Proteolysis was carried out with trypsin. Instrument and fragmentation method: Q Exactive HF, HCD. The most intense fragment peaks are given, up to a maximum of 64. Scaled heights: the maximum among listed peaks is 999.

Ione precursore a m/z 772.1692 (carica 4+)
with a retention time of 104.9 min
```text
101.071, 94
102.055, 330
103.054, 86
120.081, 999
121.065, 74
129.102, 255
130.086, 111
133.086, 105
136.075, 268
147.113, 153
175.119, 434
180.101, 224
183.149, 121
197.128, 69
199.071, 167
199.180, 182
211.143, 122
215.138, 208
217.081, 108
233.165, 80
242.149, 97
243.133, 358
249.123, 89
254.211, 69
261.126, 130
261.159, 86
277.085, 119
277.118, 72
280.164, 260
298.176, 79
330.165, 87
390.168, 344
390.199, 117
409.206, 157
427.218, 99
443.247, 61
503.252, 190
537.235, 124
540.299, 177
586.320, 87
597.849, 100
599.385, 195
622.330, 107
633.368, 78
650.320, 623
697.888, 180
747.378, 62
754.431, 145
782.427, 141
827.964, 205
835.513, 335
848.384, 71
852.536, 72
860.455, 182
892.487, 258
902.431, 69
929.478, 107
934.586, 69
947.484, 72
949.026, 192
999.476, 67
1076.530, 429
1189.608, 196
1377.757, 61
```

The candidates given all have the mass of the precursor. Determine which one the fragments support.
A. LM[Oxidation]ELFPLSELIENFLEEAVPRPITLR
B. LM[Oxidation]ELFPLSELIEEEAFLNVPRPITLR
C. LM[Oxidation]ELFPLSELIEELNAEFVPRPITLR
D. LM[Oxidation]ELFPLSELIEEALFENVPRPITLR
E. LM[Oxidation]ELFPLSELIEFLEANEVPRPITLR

Choice E (LM[Oxidation]ELFPLSELIEFLEANEVPRPITLR).

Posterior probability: 0.99
What each peak is:
m/z 120.08: imm F
m/z 650.32: b5
m/z 175.12: y1
m/z 1076.53: b9
m/z 243.13: int(EL)
m/z 390.17: b3
m/z 835.51: y7-NH3
m/z 102.06: imm E
m/z 280.16: int(PLS-H2O)
m/z 892.49: y15++
m/z 215.14: int(IT)
m/z 827.96: y14++
m/z 1189.61: b10
m/z 599.39: y5
m/z 949.03: y16++
m/z 503.25: b4
m/z 860.46: b7
m/z 697.89: y12++
m/z 540.30: int(PLSEL)
m/z 199.07: int(SE-H2O)
m/z 754.43: y13++
m/z 261.13: b2
m/z 537.24: int(M[Oxidation]ELF)
m/z 211.14: int(PL)
m/z 183.15: int(PL-CO)
m/z 277.09: int(M[Oxidation]E)
m/z 390.20: int(ELF)
m/z 217.08: int(SE)
m/z 929.48: b8-H2O
m/z 597.85: y10++
m/z 427.22: int(PLSE)
m/z 249.12: int(EF-CO)
m/z 330.17: int(LSE)
m/z 586.32: b5-CH4SO
m/z 261.16: int(LF)
m/z 233.17: int(LF-CO)
m/z 298.18: int(PLS)
m/z 633.37: y11++
m/z 947.48: b8
m/z 852.54: y7
m/z 277.12: int(EF)
m/z 197.13: b2-CH4SO
m/z 934.59: y8-NH3
m/z 747.38: b6
m/z 443.25: int(LSEL)